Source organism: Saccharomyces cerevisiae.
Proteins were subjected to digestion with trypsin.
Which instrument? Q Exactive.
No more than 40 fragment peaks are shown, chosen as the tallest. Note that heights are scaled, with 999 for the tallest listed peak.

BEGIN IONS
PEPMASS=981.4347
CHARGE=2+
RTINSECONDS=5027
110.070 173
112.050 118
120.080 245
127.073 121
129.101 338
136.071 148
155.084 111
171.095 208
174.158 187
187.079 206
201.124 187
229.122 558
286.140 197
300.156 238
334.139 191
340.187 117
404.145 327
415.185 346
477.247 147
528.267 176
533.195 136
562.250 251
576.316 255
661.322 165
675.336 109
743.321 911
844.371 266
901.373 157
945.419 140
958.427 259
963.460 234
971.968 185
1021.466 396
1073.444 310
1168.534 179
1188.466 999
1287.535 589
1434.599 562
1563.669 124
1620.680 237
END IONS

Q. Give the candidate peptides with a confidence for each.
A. {"IDLGEFVDDNTPLEHVC[Methylthio]": "99%"}

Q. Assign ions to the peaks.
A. 110.07 = imm. H | 120.08 = imm. F | 201.12 = a_2 | 229.12 = b_2 | 286.14 = internal-DLG | 300.16 = internal-LGE | 334.14 = internal-GEF | 340.19 = internal-PLE | 404.15 = y_3 | 415.19 = internal-DLGE | 477.25 = internal-PLEH | 528.27 = b_5 | 533.20 = y_4 | 576.32 = internal-PLEHV | 675.34 = b_6 | 743.32 = y_6 | 844.37 = y_7 | 958.43 = y_8 | 1073.44 = y_9 | 1188.47 = y_10 | 1287.54 = y_11 | 1434.60 = y_12 | 1563.67 = y_13 | 1620.68 = y_14

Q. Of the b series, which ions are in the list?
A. b2, b5 and b6.

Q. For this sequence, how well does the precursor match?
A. The theoretical m/z is 981.4346, which gives an error of +0.1 ppm.

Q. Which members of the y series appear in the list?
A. y3, y4, y6, y7, y8, y9, y10, y11, y12, y13 and y14.